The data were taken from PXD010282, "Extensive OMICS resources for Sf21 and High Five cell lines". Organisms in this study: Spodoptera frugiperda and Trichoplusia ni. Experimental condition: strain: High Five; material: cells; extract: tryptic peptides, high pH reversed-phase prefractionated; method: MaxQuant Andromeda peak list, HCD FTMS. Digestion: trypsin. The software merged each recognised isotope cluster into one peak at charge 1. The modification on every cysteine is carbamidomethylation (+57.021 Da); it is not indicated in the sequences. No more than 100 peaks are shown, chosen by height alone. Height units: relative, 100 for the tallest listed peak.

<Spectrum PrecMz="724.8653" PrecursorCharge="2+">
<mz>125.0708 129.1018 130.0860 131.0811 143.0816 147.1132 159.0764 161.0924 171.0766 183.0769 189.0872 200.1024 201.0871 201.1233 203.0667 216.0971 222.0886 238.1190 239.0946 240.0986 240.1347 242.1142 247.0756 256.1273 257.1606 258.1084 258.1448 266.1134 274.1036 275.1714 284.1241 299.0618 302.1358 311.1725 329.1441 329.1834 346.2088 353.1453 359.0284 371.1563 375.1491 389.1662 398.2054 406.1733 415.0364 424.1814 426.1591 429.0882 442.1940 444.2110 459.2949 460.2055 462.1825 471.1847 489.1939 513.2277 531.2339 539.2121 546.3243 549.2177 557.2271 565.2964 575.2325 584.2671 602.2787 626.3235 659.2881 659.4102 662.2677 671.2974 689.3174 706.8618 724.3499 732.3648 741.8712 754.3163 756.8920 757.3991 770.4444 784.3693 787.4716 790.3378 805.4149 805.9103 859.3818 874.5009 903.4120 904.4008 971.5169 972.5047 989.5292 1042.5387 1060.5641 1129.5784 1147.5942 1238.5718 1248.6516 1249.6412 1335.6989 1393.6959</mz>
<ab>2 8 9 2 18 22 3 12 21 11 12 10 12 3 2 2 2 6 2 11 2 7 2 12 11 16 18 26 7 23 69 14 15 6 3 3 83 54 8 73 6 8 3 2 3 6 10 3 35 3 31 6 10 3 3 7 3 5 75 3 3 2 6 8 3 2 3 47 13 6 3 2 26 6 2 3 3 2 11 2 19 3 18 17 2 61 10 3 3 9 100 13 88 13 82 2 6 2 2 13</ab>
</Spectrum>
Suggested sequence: [Acetyl]-ASTSADSQLSIAQK - 0.99
PTMs: acetylation on the N-terminus
Formula: C59H101N17O25
Monoisotopic mass: 1447.7155 Da
Explained intensity: 73%
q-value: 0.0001
From protein: COP9 signalosome complex subunit 5 (LOC113506680, A0A7E5WWT4)
Position in protein: 2-15
Protein's organism: Trichoplusia ni
Precursor neutral mass: 1447.716 Da
Order not shown by the fragments: A1-S2
Marked peaks: 989.5292 is y9, 1060.5641 is y10, 346.2088 is y3, 1147.5942 is y11, 546.3243 is y5, 371.1563 is b4-H2O, 284.1241 is b3-H2O, 874.5009 is y8, 659.4102 is y6, 442.1940 is b5-H2O, 459.2949 is y4, 275.1714 is y2, 147.1132 is y1, 171.0766 is int(ST-H2O), 787.4716 is y7, 258.1448 is y2-NH3, 302.1358 is b3, 662.2677 is b7, 1129.5784 is y11-H2O, 189.0872 is int(ST), 161.0924 is int(ST-CO), 201.0871 is b2, 183.0769 is b2-H2O, 257.1606 is y2-H2O, 770.4444 is y7-NH3, 903.4120 is b9, 200.1024 is int(AQ), 130.0860 is y1-NH3, 972.5047 is y9-NH3, 129.1018 is y1-H2O, 389.1662 is b4, 274.1036 is int(SAD), 575.2325 is b6, 460.2055 is b5, 375.1491 is int(TSAD), 1248.6516 is y12, 971.5169 is y9-H2O, 201.1233 is int(LS), 444.2110 is int(DSQL), 329.1834 is y3-NH3, 557.2271 is b6-H2O, 159.0764 is int(SA), 216.0971 is int(SQ), 565.2964 is y11-H2O^2+, 203.0667 is int(DS), 131.0811 is int(SA-CO)